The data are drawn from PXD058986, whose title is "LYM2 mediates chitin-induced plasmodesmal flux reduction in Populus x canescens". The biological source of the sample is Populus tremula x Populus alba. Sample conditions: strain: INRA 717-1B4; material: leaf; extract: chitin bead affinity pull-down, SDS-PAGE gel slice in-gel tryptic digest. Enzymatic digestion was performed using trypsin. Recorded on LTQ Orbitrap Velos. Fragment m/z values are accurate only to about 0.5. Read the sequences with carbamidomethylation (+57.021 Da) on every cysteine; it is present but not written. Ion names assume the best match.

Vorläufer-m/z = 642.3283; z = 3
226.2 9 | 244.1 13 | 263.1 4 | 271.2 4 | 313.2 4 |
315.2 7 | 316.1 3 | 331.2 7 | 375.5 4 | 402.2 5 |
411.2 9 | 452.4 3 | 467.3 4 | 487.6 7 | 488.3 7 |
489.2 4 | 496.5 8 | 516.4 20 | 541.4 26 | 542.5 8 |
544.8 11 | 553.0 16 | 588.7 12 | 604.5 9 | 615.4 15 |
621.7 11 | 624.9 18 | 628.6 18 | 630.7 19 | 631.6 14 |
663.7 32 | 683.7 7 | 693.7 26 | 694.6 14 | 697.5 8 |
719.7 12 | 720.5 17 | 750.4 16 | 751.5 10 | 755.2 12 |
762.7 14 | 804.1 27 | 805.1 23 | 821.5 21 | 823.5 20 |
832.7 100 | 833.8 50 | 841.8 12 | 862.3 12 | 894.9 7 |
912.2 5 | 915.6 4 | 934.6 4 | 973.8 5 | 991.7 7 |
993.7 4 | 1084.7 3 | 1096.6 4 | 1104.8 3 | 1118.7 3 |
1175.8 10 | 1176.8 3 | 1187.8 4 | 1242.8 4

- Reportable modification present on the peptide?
  Yes; oxidation on M9 and oxidation on M14.

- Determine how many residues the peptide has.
  Its length is 20 residues.

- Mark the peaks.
  315.2 is y3 +APK, 402.2 is y4 +S, 516.4 is y6 +GG, 750.4 is y8 +SM(+15.99), 821.5 is y9 +A, 411.2 is y9++, 934.6 is y10 +L, 719.7 is y15++, 755.2 is y16++ +A, 862.3 is y18++ +LT, 488.3 is b5, 991.7 is b10, 496.5 is b10++, 553.0 is b11++ +L, 1175.8 is b12 +A, 588.7 is b12++, 762.7 is b16++, 841.8 is b18++ +SA, 226.2 is y2-H2O, 541.4 is b6-H2O, 832.7 is b18-H2O++, 542.5 is b6-H2O isotope, 1176.8 is b12 isotope

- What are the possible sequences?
  1. TTLTAALTM(+15.99)ALASM(+15.99)GGSAPK - firm, 99%